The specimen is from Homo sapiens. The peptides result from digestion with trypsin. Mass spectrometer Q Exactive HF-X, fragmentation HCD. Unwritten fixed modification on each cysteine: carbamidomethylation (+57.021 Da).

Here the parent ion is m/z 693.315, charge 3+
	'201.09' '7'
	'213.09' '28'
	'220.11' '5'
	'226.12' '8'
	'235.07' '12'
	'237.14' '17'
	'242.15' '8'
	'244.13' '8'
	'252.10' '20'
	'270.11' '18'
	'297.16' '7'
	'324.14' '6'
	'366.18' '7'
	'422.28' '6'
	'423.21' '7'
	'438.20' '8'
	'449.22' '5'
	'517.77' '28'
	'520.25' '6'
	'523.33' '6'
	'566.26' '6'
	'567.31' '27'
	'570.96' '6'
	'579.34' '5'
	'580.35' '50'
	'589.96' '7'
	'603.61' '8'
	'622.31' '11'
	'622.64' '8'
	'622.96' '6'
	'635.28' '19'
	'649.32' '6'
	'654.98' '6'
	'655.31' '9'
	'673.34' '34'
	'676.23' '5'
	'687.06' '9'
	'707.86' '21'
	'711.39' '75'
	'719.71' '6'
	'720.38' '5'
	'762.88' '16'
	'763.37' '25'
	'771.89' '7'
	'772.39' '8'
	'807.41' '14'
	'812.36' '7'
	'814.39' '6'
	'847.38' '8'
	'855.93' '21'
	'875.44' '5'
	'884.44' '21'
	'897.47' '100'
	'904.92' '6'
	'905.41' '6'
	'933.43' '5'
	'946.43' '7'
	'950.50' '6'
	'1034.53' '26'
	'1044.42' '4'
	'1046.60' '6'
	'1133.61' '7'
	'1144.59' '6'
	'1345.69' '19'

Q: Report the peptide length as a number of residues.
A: The peptide has 19 residues.

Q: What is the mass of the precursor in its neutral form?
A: Using (m/z − 1.00728) × 3, the mass is 2076.923 Da.

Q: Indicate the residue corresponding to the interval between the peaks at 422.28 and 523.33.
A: Here the gap is 101.05, a match for threonine (T) with its residue mass of 101.05.

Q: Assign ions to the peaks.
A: 422.28 y4, 523.33 y5 +T, 580.35 y6 +G, 711.39 y7 +M, 897.47 y8 +W, 1034.53 y9 +H, 517.77 y9^2+, 1133.61 y10 +V, 567.31 y10^2+, 1345.69 y12 +PD, 673.34 y12^2+, 904.92 y16^2+, 603.61 y16^3+, 933.43 y17^2+ +G, 654.98 y18^3+ +P, 213.09 b2 +DP, 270.11 b3 +G, 438.20 b5 +PA, 566.26 b6 +Q, 707.86 y13-98^2+, 771.89 y14-98^2+, 812.36 y14-17^2+, 807.41 y15-98^2+, 847.38 y15-18^2+, 855.93 y16-98^2+, 884.44 y17-98^2+, 252.10 b3-18, 635.28 b7-98, 946.43 b10-98, 226.12 internal GPA, 237.14 internal VH, 242.15 internal GAL, 297.16 internal PAQ, 324.14 internal HW, 676.23 internal PAQS[Phospho]PD, 655.31 y18^3+ iso1, 772.39 y14-98^2+ iso1

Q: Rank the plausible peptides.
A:
1. DPGPAQS[Phospho]PDVHWMGTGALR[Label:13C(6)], confident